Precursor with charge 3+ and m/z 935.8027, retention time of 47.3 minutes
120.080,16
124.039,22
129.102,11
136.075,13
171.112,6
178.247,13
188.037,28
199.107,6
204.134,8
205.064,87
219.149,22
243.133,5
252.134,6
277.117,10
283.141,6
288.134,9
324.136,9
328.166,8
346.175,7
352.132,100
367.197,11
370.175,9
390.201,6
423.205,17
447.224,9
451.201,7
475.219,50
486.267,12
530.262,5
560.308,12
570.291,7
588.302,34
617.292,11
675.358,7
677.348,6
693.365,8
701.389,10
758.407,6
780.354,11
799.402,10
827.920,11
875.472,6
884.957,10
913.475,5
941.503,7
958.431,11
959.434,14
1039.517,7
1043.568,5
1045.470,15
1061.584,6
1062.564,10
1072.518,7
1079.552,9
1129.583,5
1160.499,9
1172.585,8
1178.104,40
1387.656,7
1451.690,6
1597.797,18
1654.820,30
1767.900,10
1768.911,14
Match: GM(ox)FVPTFEIIGPIKVDH(cam)AYSYYGK (prob. 0.75)
Precursor neutral mass: 2804.386 Da
Annotated peaks:
m/z 352.132: b3
m/z 205.064: b2
m/z 475.219: PTFE internal
m/z 1178.104: y20^2
m/z 588.302: PTFEI internal
m/z 1654.820: y14
m/z 1597.797: y13
m/z 423.205: a4
m/z 120.080: imm F
m/z 1045.470: y8
m/z 1768.911: y15 iso1
m/z 136.075: imm Y
m/z 827.920: y14^2
m/z 129.102: y1-H2O
m/z 367.197: y3
m/z 780.354: y6
m/z 617.292: y5
m/z 799.402: y13^2
m/z 1767.900: y15
m/z 277.117: FE internal
m/z 701.389: PTFEII internal
m/z 1160.499: y9
m/z 288.134: b3-CH4SO
m/z 324.136: a3
m/z 328.166: PTF-H2O internal
m/z 204.134: y2
m/z 1387.656: y11
m/z 346.175: PTF internal
m/z 451.201: b4
m/z 171.112: IG internal
m/z 390.201: FEI internal
m/z 199.107: PT internal
m/z 530.262: y4
m/z 243.133: EI internal
m/z 1129.583: y19^2

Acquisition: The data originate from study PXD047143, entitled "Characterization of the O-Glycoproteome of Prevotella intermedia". Source organism: Prevotella intermedia ATCC 25611 = DSM 20706. Sample details: strain: ATCC 25611. Proteolysis was carried out with trypsin. Instrument of acquisition: Orbitrap Fusion Lumos.